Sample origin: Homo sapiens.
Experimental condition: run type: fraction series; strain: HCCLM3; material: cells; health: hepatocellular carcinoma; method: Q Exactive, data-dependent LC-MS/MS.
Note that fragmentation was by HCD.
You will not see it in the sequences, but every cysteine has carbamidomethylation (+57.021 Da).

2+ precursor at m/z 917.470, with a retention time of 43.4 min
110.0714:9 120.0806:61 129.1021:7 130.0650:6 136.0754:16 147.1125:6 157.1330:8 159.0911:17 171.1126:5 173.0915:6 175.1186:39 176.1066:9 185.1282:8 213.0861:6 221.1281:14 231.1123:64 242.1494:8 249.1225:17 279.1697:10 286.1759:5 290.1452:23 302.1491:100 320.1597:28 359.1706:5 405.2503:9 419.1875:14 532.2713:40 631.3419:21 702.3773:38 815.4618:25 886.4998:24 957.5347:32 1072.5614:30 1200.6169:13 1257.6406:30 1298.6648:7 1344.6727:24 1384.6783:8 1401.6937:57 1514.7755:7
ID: FTALGSGQDAALAVLEDR (prob. 99%)
Modified residues: none
Chemical formula: C79H128N22O28
Theoretical neutral mass: 1832.9268 Da
Intensity explained: 88%
Observed mass: 1832.925 Da
Annotated peaks:
120.0806,Imm-F
157.1330,internal-AL-CO
171.1126,internal-LG
173.0915,internal-TA
175.1186,y1
185.1282,internal-AL
221.1281,a2
231.1123,b2-H2O
242.1494,internal-ALG
249.1225,b2
286.1759,internal-TAL
290.1452,y2
302.1491,b3-H2O
320.1597,b3
419.1875,y3
532.2713,y4
631.3419,y5
702.3773,y6
815.4618,y7
886.4998,y8
957.5347,y9
1072.5614,y10
1200.6169,y11
1257.6406,y12
1344.6727,y13
1384.6783,y14-NH3
1401.6937,y14
1514.7755,y15